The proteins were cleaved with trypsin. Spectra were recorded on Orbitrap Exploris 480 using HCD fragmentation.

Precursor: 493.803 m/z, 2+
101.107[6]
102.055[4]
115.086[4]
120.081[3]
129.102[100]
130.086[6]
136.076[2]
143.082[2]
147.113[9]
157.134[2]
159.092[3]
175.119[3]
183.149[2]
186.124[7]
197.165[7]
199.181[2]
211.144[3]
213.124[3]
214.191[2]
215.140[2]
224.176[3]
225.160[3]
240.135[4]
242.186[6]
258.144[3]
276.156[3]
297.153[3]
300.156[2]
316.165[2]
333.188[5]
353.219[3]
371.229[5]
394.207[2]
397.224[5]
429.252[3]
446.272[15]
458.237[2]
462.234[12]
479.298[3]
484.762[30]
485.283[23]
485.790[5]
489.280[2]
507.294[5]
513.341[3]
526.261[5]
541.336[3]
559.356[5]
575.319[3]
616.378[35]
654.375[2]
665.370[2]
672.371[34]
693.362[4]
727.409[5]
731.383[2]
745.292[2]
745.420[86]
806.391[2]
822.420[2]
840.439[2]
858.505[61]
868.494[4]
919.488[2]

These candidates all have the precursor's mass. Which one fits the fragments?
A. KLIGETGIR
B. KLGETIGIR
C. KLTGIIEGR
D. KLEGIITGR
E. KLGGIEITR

D.

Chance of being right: 99%
Labelled peaks:
m/z 101.107: a1
m/z 102.055: imm E
m/z 175.119: y1
m/z 214.191: a2
m/z 215.140: int IT
m/z 224.176: b2-18
m/z 225.160: b2-17
m/z 242.186: b2
m/z 300.156: int LEG
m/z 316.165: y3-17
m/z 333.188: y3
m/z 353.219: b3-18
m/z 371.229: b3
m/z 446.272: y4
m/z 513.341: a5
m/z 541.336: b5
m/z 559.356: y5
m/z 616.378: y6
m/z 727.409: y7-18
m/z 745.420: y7
m/z 858.505: y8